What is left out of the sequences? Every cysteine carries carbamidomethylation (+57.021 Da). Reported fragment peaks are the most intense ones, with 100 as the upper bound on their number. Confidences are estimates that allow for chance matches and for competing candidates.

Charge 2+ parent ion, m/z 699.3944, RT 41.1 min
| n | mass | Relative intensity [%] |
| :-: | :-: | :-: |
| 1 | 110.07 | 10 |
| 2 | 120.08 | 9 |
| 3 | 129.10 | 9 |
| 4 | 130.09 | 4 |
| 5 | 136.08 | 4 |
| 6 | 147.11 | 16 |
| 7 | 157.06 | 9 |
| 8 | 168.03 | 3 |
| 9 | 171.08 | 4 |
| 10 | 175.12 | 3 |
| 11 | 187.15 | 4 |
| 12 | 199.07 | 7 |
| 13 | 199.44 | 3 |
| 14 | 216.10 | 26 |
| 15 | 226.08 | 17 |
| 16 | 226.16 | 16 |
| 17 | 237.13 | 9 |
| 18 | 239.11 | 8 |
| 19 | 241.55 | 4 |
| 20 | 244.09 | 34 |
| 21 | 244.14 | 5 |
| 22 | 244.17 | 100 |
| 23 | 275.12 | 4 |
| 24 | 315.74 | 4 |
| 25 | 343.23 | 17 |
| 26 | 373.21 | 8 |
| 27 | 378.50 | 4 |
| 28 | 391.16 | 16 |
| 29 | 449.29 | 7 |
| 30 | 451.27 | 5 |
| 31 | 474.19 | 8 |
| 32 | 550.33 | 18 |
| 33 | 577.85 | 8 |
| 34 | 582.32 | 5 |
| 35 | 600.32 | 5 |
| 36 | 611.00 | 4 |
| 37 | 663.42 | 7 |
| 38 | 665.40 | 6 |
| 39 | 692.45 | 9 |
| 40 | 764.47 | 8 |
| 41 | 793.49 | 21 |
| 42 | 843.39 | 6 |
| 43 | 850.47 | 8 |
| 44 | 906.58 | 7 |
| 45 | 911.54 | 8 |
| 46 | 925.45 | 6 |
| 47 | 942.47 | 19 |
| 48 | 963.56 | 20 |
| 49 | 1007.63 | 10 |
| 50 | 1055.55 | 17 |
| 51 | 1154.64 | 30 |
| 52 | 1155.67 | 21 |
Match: NEFTITHVIVPK
Match confidence: near certain, 99%
Matched intensity: 71%
Neutral mass: 1396.774 Da
Assigned peaks: 110.07 (imm. H), 120.08 (imm. F), 129.10 (y1-18), 130.09 (y1-17), 147.11 (y1), 216.10 (a2), 226.08 (b2-18), 226.16 (y2-18), 237.13 (internal-HV), 239.11 (internal-TH), 244.09 (b2), 244.17 (y2), 343.23 (y3), 391.16 (b3), 449.29 (internal-HVIV), 451.27 (internal-ITHV), 474.19 (b4-18), 577.85 (y10^2), 692.45 (y6), 793.49 (y7), 906.58 (y8), 925.45 (b8-17), 942.47 (b8), 1007.63 (y9), 1055.55 (b9), 1154.64 (b10)

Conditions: Species sampled: Homo sapiens. These are HCD spectra.